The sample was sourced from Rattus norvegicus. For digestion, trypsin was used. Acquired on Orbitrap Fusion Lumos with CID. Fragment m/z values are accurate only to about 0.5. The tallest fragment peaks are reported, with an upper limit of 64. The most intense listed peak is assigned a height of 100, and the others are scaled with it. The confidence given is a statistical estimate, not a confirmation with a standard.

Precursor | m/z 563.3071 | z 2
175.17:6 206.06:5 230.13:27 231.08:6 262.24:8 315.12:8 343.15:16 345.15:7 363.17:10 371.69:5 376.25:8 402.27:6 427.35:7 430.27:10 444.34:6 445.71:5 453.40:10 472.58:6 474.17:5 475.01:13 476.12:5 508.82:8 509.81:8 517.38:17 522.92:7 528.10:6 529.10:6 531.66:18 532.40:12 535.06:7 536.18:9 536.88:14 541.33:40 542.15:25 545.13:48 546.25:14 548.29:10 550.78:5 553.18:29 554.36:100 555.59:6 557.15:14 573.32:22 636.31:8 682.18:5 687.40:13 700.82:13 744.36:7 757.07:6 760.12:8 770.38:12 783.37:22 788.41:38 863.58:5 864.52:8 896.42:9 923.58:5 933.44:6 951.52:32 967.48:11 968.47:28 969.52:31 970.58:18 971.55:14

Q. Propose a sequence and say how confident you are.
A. [TMT6plex]-LTENTYR
Probability correct: 0.99

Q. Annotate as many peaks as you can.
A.
175.17: y1+
315.12: a1+
343.15: b1+
444.34: b2+
536.18: y4-NH3+
553.18: y4+
554.36: precursor-H2O++
573.32: b3+
687.40: b4+
770.38: b5-H2O+
783.37: y6+
788.41: b5+
923.58: a6+
933.44: b6-H2O+
951.52: b6+

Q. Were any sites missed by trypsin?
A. None were missed.

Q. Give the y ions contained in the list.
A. y1, y4 and y6.

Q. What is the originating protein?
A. BAR/IMD domain-containing adapter protein 2-like 1 (Baiap2l1, Q3KR97), residues 11 to 17.